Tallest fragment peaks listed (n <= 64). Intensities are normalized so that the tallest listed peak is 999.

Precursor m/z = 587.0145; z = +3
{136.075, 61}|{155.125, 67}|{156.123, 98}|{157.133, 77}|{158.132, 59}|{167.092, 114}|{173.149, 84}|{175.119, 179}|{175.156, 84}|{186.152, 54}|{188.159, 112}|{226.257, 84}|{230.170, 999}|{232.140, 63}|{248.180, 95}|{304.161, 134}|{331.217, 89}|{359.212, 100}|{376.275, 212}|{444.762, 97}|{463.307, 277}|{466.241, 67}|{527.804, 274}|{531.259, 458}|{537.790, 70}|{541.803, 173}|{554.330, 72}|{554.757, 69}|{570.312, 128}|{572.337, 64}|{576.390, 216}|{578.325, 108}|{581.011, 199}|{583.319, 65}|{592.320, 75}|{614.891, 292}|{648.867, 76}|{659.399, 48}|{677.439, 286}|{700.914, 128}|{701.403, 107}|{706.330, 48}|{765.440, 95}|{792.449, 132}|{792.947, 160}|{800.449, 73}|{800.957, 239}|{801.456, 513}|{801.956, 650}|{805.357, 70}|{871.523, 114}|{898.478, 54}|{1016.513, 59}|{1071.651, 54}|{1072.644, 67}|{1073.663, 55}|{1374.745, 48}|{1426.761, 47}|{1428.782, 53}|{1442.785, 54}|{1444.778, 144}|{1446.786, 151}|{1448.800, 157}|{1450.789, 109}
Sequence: [TMT6plex]-EGDK[TMT6plex]H[Carbamidomethyl]TLSK[TMT6plex] (probable)
Calculated mass: 1758.0244 Da
Precursor error: -1.6 ppm
Explained intensity: 42%
Protein: Protein S100-A6 (S100A6, P06703)
Protein positions: 23-31
Species: Homo sapiens
Residues whose order the peaks leave open: G2-D3
Peak assignments: 230.170 tag ion; 331.217 a1+; 359.212 b1+; 376.275 y1+; 444.762 b4++; 463.307 y2+; 531.259 b3+; 541.803 b5++; 576.390 y3+; 581.011 prec-H2O+++; 583.319 b6-H2O++; 592.320 b6++; 614.891 y6++; 648.867 b7++; 677.439 y4+; 700.914 y8++; 871.523 y5+

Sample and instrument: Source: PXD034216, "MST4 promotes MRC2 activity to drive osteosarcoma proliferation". In terms of species, the sample is from Homo sapiens. Recorded for this sample: strain: SaOS-2; material: osteosarcoma cells; tmt mix: MST4 overexpression and empty vector control, three replicates each. Proteins were digested with trypsin. Run on Orbitrap Fusion, fragmented with HCD.